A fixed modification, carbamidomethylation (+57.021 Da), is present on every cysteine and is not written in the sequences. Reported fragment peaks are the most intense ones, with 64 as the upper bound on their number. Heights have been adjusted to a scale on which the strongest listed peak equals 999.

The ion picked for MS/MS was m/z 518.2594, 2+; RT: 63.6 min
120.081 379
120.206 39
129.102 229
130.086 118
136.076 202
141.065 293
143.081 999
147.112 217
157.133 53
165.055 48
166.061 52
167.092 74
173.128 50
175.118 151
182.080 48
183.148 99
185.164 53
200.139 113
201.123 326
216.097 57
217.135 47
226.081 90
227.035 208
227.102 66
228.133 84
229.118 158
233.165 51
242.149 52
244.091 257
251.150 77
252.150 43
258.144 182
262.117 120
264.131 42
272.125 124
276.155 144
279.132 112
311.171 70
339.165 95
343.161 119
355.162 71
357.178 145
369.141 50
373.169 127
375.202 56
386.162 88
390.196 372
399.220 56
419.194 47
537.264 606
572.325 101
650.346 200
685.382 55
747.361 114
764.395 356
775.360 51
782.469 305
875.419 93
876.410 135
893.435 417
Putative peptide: (carb)-VENLFNEK
Chance of being right: 80%
Peak annotations:
imm F: 120.081
y1-H2O: 129.102
y1-NH3: 130.086
b1: 143.081
y1: 147.112
int NL-CO: 200.139
int EN-CO: 216.097
int EN-H2O: 226.081
int NL: 228.133
int EN: 244.091
y2-H2O: 258.144
int FN: 262.117
b2: 272.125
y2: 276.155
int ENL-H2O: 339.165
int ENL: 357.178
b3-NH3: 369.141
y3-NH3: 373.169
int NLF: 375.202
b3: 386.162
y3: 390.196
y4: 537.264
y5: 650.346
y6-NH3: 747.361
y6: 764.395
y7-H2O: 875.419
y7-NH3: 876.410
y7: 893.435

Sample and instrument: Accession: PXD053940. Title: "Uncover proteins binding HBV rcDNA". In terms of species, the sample is from Homo sapiens. Biotinylated HBV rcDNA on streptavidin magnetic beads incubated 5 min with HepG2-NTCP-K7 extract; washed, proteins eluted in 8 M urea, digested; LC-MS/MS on Orbitrap Exploris 480. Experimental condition: strain: HepG2-NTCP-K7; material: cell extract; time: 5 min; extract: streptavidin bead pull-down, urea elution. Digestion protease: trypsin. Instrument and fragmentation method: Orbitrap Exploris 480, HCD.